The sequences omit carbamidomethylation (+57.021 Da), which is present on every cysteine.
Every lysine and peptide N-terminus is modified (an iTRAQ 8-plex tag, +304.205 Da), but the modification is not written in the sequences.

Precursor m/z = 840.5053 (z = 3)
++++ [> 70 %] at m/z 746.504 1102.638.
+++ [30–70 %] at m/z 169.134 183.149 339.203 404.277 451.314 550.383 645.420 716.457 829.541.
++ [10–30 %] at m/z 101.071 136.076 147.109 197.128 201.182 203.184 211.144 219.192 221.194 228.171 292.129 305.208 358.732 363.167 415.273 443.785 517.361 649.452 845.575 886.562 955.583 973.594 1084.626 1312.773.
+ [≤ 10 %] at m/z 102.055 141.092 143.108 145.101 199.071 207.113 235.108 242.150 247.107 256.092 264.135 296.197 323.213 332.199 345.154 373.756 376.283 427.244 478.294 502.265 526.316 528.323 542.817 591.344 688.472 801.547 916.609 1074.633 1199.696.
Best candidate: VLQALGSEPIQYAVPVVK
Conf.: confident, 99%
Mods: only the fixed ones
Molecular formula: C103[13C]14H195N27[15N]2O31
Theoretical neutral mass: 2518.4984 Da
Error: -1.7 ppm
Share of listed intensity explained: 80%
Precursor neutral mass: 2518.494 Da
Order not shown by the fragments: Q11-Y12
Peak labels:
y4: 746.504
b8: 1102.638
int PIQ: 339.203
b4: 716.457
y1: 451.314
b1: 404.277
int PI-28: 183.149
y2: 550.383
b5: 829.541
b3: 645.420
int VP-28: 169.134
int PI: 211.144
b2: 517.361
immonium Q: 101.071
b6: 886.562
b8-18: 1084.626
immonium Y: 136.076
int VP: 197.128
b7: 973.594
int QYA: 363.167
b10: 1312.773
b7-18: 955.583
y5: 845.575
y3: 649.452
int QY: 292.129
y4(2+): 373.756
int QY-28: 264.135
immonium E: 102.055
int VPV: 296.197
int YA: 235.108
a1: 376.283
int LQ: 242.150
b9: 1199.696
y6: 916.609
int YA-28: 207.113
int PIQY: 502.265
a5: 801.547

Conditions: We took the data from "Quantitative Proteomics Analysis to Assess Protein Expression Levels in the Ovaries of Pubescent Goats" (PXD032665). Sampled organism(s): Capra hircus. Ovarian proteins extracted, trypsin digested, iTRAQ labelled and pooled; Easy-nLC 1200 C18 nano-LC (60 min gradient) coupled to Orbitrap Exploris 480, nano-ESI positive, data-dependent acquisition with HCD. Sample details: strain: Anhui white goat; material: ovary; itraq mix: prepubertal and pubertal ovaries. enzyme=trypsin.